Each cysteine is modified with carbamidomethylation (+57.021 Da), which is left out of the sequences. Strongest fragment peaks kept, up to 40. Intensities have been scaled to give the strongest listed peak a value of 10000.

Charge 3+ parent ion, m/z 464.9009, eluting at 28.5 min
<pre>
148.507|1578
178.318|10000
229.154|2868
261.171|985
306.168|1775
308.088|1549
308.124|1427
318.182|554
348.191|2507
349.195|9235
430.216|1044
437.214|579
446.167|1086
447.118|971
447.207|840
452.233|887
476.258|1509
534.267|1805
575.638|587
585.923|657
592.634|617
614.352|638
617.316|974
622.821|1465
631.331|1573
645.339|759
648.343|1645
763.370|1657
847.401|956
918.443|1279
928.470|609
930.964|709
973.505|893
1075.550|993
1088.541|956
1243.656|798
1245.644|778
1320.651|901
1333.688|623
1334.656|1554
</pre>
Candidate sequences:
1) DASSRATGIPDRF (good, 90%)
Formula: C58H93N19O21; Intensity explained: 19%; Source protein: Immunoglobulin kappa variable 3D-20 (IGKV3D-20, A0A0C4DH25); Species: Homo sapiens; Neutral mass: 1391.681 Da; Stretches of unproven order: D1-G8
Annotation: 437.214 y3 +DRF, 534.267 y4 +P, 306.168 z2 +RF, 631.331 z5 +IPD, 430.216 b9²⁺, 763.370 c8, 973.505 c10 +IP, 1088.541 c11 +D, 622.821 c12²⁺ +R

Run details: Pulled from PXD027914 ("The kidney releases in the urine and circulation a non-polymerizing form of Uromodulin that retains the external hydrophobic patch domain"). Sample species: Homo sapiens. Sample details: method: Orbitrap Fusion Lumos, chymotrypsin digest, EThcD. Peptides were generated by digestion with chymotrypsin. Note that fragmentation was by EThcD.